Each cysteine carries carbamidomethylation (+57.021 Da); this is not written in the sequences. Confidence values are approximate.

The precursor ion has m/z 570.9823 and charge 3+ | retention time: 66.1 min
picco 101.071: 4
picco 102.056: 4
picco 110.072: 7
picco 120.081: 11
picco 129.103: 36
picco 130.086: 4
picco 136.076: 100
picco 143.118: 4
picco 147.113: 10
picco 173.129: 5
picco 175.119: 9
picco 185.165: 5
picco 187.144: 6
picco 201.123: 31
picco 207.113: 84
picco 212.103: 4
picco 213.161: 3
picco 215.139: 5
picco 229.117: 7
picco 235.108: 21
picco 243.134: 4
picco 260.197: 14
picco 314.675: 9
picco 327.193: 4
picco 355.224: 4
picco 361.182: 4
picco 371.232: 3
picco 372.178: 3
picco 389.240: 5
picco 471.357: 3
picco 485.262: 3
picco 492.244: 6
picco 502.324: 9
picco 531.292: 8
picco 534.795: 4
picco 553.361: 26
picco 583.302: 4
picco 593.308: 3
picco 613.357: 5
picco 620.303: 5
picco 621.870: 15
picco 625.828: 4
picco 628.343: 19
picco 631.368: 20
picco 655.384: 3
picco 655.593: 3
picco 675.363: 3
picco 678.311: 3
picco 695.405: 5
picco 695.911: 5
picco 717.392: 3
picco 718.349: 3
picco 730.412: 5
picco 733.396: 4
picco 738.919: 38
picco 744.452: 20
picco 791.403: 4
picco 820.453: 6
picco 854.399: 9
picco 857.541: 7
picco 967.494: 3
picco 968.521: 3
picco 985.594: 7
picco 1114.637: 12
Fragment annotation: 147.11 y1 +K, 260.20 y2 +L, 389.24 y3 +E, 502.32 y4 +L, 631.37 y5 +E, 744.45 y6 +I, 857.54 y7 +I, 985.59 y8 +Q, 1114.64 y9 +E, 621.87 y10²⁺ +K, 695.41 y11²⁺ +F, 738.92 y12²⁺ +S, 820.45 y13²⁺ +Y, 235.11 b2 +AY, 854.40 b7, 967.49 b8 +I, 129.10 y1-H2O, 130.09 y1-NH3, 371.23 y3-H2O, 613.36 y5-H2O, 730.41 y12-NH3²⁺, 207.11 a2, 215.14 int IE-CO, 243.13 int IE, 372.18 int ELE, 485.26 int IELE, 492.24 int SFKE, 101.07 imm(Q), 102.06 imm(E), 120.08 imm(F), 136.08 imm(Y), 695.91 y11²⁺ 13C
Rank 1: AYSFKEQIIELELK - 0.99
Modifications: none
Molecular formula: C80H127N17O24
Calculated mass: 1709.9240 Da
Mass error: +0.6 ppm
Protein's organism: Homo sapiens
Neutral mass: 1709.925 Da
Stretches of unproven order: none

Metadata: Species sampled: Homo sapiens. Sample details: extract: K-GG peptide immunoprecipitation; treatment: none. Digestion enzyme: trypsin. How were the ions fragmented? By HCD.